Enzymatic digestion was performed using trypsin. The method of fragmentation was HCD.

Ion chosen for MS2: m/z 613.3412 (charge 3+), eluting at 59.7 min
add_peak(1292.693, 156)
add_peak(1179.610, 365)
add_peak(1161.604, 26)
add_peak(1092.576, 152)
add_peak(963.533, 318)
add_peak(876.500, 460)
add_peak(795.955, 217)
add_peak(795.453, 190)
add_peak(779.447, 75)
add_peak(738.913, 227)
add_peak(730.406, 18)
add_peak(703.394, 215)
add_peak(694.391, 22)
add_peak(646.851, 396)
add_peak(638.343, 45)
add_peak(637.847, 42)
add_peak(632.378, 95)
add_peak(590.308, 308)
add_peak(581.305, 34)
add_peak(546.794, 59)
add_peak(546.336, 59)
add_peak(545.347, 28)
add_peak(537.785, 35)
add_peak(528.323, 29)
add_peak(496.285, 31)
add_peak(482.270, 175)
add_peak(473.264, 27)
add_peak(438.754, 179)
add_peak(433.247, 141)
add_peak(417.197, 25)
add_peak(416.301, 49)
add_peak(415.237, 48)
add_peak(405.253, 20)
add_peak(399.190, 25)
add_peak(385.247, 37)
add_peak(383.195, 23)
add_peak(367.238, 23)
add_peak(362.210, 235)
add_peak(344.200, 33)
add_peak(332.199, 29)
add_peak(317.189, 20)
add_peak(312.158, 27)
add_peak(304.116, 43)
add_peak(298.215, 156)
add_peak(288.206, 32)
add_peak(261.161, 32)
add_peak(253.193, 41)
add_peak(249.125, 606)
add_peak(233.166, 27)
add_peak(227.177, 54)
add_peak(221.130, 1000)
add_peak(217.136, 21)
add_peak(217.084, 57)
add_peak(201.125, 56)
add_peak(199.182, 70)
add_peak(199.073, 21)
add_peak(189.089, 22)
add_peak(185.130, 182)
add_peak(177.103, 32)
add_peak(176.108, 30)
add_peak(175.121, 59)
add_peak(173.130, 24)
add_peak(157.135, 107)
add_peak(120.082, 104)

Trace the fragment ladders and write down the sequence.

The 3+ precursor ion, m/z 613.3412, has neutral mass 1837.002 Da.

y ladder as read from the C-terminus, with water plus a proton (19.018) as the base:
y1 175.121: +156.103 = R
y2 288.206: +113.085 = L/I
y3 416.301: +128.095 = K
y4 545.347: +129.046 = E
y5 632.378: +87.031 = S
y6 779.447: +147.069 = F
y7 876.500: +97.053 = P
y8 963.533: +87.033 = S
y9 1092.576: +129.043 = E
y10 1179.610: +87.034 = S
y11 1292.693: +113.083 = L/I
MH+ - last y ion: 545.32 = a stretch that the mass alone does not identify

Beginning at a proton (1.007), read the b ions from the N-terminus:
b2 249.125: +248.118 = a mass that would fit F + T
b3 362.210: +113.085 = L/I
b4 433.247: +71.037 = A
b5 546.336: +113.089 = L/I

From these steps alone: <gap 248.118>LALLSESPFSEKLR. I and L are not distinguished.

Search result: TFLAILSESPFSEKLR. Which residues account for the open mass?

248.118 Da is TF, whose residues add up to 248.116.
Peptide mass: 1836.999 Da (calculated).

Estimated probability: 99%
Fragment assignments:
120.082  immonium F
157.135  int. LA-CO
173.130  int. LS-CO
175.121  y1
185.130  int. LA
189.089  int. SE-CO
199.073  int. SE-H2O
199.182  int. IL-CO
201.125  int. LS
217.084  int. SE
221.130  a2
227.177  int. IL
233.166  int. FL-CO
249.125  b2
261.161  int. FL
288.206  y2
298.215  int. LAI
304.116  int. SES
332.199  int. FLA
344.200  b3-H2O
362.210  b3
385.247  int. AILS
405.253  a4
415.237  b4-H2O
416.301  y3
433.247  b4
438.754  y7^2+
473.264  y8-H2O^2+
482.270  y8^2+
528.323  b5-H2O
537.785  y9-H2O^2+
545.347  y4
546.336  b5
546.794  y9^2+
581.305  y10-H2O^2+
590.308  y10^2+
632.378  y5
637.847  y11-H2O^2+
638.343  y11-NH3^2+
646.851  y11^2+
694.391  y12-H2O^2+
703.394  y12^2+
738.913  y13^2+
779.447  y6
795.453  y14^2+
795.955  y14^2+ isotope
876.500  y7
963.533  y8
1092.576  y9
1161.604  y10-H2O
1179.610  y10
1292.693  y11